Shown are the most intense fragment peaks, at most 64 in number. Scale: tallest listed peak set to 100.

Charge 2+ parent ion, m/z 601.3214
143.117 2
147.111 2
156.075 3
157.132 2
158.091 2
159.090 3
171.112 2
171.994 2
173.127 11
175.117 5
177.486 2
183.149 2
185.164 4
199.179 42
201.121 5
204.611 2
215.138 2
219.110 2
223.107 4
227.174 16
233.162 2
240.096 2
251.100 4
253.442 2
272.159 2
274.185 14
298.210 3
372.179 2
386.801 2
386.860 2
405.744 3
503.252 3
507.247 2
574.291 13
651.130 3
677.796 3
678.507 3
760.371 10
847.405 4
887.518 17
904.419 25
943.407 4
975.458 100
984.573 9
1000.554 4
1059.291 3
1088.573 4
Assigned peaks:
  158.091 y1-NH3
  159.090 imm W
  175.117 y1
  199.179 a2
  227.174 b2
  274.185 y2
  298.210 b3
  372.179 y6-NH3^2
  503.252 y4
  574.291 y5
  760.371 y6
  847.405 y7
  904.419 y8
  975.458 y9
Suggested sequence: LIAGSWANDVR (almost certain, 99%)
Modifications: none
Bonds covered: 8 of 10
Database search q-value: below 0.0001
Protein: mRNA export factor RAE1 (RAE1, P78406)
Location: 57-67
Observed mass: 1200.628 Da
Specificity: one end was not made by the enzyme

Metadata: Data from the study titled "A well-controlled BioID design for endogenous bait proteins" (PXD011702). Biological source: Homo sapiens. HCT116 cells, doxorubicin 1 µM and biotin 50 µM for 24 h, RIPA lysis, streptavidin bead enrichment of biotinylated proteins, on-bead trypsin digestion, label-free LC-MS/MS on Q Exactive (HCD). Experimental condition: strain: HCT116; material: cells; treatment: doxorubicin and biotin; dose: doxorubicin 1 µM; biotin 50 µM; time: 24 h; medium: McCoy's 5A with dialyzed FBS; extract: streptavidin enrichment of biotinylated proteins. The digestion used trypsin. Tandem mass spectra were obtained on Q Exactive. These are deconvoluted peaks, so an ion of higher charge, the precursor included, can appear at its 1+ m/z.